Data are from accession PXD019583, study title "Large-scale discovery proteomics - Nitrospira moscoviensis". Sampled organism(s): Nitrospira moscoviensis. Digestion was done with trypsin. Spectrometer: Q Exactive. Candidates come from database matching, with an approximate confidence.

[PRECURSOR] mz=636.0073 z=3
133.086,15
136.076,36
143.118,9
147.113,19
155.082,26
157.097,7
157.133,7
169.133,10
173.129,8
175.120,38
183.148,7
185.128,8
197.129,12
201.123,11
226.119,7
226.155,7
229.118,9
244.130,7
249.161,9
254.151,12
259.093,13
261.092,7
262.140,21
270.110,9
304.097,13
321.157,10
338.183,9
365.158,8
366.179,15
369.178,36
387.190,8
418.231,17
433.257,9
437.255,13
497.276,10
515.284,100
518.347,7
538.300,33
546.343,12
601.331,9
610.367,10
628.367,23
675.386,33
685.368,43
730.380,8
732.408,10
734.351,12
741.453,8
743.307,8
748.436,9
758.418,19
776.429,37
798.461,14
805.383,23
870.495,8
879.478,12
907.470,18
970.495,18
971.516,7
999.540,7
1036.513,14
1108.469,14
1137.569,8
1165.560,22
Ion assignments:
147.113: y1 +K
262.140: y2 +D
418.231: y4 +GV
515.284: y5 +P
628.367: y6 +L
741.453: y7 +I
870.495: y8 +E
999.540: y9 +E
433.257: b3 +RIY
546.343: b4 +I
675.386: b5 +E
776.429: b6 +T
907.470: b7 +M
1036.513: b8 +E
1165.560: b9 +E
244.130: y2-H2O
497.276: y5-H2O
758.418: b6-H2O
518.347: a4
748.436: a6
879.478: a7
1137.569: a9
155.082: internal PG
157.097: internal GV
254.151: internal PGV
259.093: internal EE
261.092: internal ME
369.178: internal PGVD
136.076: immonium Y
First choice: RIYIETMEEILPGVDK (99%)
Calculated monoisotopic mass: 1904.9918 Da
Precursor error: +4.4 ppm
Intensity explained: 55%
Backbone bonds with an ion: 12 of 15
Protein match: Protein HflK (hflK, A0A0K2GI56)
Residues: 295-310
Species: Nitrospira moscoviensis
Observed mass: 1905.000 Da
Stretches of unproven order: R1-Y3, G13-V14
Apparently also in the isolation window: LDHPGDVAMGDLFTVYR, charge 3, m/z 635.98; its peaks: y1 175.120, b2 229.118, y2 338.183, b3 366.179, y3 437.255, y4 538.300, y5 685.368, b7 734.351, b8 805.383, b11 1108.469